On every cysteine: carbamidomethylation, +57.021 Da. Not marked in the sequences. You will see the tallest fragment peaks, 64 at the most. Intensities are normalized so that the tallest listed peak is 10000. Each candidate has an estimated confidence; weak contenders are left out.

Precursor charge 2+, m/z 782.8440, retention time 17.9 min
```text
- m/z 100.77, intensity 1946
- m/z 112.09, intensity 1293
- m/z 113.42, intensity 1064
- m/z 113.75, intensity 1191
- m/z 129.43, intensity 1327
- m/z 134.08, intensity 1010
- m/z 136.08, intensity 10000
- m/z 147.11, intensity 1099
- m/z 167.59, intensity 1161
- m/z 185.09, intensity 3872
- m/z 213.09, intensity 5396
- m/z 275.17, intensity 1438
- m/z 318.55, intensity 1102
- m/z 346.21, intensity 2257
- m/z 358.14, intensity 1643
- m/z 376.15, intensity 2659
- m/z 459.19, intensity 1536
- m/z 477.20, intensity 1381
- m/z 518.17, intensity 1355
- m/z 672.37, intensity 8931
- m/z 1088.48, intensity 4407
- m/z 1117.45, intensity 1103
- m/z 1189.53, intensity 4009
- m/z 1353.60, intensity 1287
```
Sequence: DPYTGDEDPQTAQK - 99%
Precursor error: +2.9 ppm
Matched intensity: 78%
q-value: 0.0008
From protein: Mycosin-5 (mycP5, O53945)
Residues: 292-305
Taxon: Mycobacterium tuberculosis
Observed mass: 1563.673 Da
Stretches of unproven order: D1-P2, G5-D8, P9-T11
Annotation: imm Y (136.08), y1 (147.11), a2 (185.09), b2 (213.09), y2 (275.17), y3 (346.21), b3-H2O (358.14), b3 (376.15), b4-H2O (459.19), b4 (477.20), y6 (672.37), y10 (1088.48), y11 (1189.53)

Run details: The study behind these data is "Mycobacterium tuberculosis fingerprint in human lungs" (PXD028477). Species listed for the study: Homo sapiens and Mycobacterium tuberculosis H37Rv. Sample details: material: exhaled breath condensate; extract: total protein, trypsin digest. The peptides come from proteins digested with trypsin. What were the spectra measured on? Q Exactive HF-X.